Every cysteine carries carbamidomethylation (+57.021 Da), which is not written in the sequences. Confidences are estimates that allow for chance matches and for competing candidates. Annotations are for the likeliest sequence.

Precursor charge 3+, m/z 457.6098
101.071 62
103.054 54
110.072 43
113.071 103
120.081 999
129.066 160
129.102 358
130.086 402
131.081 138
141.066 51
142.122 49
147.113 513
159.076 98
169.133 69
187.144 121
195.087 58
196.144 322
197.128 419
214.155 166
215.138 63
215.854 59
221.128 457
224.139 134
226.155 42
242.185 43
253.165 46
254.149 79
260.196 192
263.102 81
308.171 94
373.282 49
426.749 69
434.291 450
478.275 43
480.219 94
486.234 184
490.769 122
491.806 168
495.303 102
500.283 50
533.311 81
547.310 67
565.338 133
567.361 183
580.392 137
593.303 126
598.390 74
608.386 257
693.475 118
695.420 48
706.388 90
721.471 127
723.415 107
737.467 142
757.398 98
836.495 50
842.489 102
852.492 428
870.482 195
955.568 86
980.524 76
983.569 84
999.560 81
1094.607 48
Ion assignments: {"147.113": "y1 +K", "260.196": "y2 +I", "373.282": "y3 +I", "187.144": "y3 2+", "598.390": "y6 +PAG", "434.291": "y8 2+ +LR", "491.806": "y9 2+ +D", "565.338": "y10 2+ +F", "870.482": "b7", "129.102": "y1-H2O", "130.086": "y1-NH3", "242.185": "y2-H2O", "737.467": "y7-NH3", "224.139": "b2-H2O", "486.234": "b4-H2O", "980.524": "b9-H2O", "490.769": "b9-H2O 2+", "1094.607": "b10-NH3", "547.310": "b10-H2O 2+", "101.071": "a1", "214.155": "a2", "842.489": "a7", "129.066": "internal AG", "263.102": "internal FD", "120.081": "F immonium"}
Peptide call: QIFDLRPAGIIK 0.99
Modifications: none; Chemical formula: C64H107N17O16; Precursor error: -0.4 ppm; Matched intensity: 52%; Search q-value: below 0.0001; Protein: S-adenosylmethionine synthase (metK, Q8DT23); Protein's organism: Streptococcus mutans; Neutral mass: 1369.808 Da; Order not fixed by the main ion series: Q1-I2, L5-R6, A8-G9

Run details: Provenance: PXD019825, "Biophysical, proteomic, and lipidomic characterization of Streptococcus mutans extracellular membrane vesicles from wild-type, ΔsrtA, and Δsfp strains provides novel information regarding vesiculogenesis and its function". Sample species: Streptococcus mutans serotype C. Experimental condition: material: cytoplasmic membrane; medium: Terleckyj defined medium; genotype: sfp deletion. Protein cleavage by trypsin. The mass spectrometer used for acquisition was Q Exactive HF.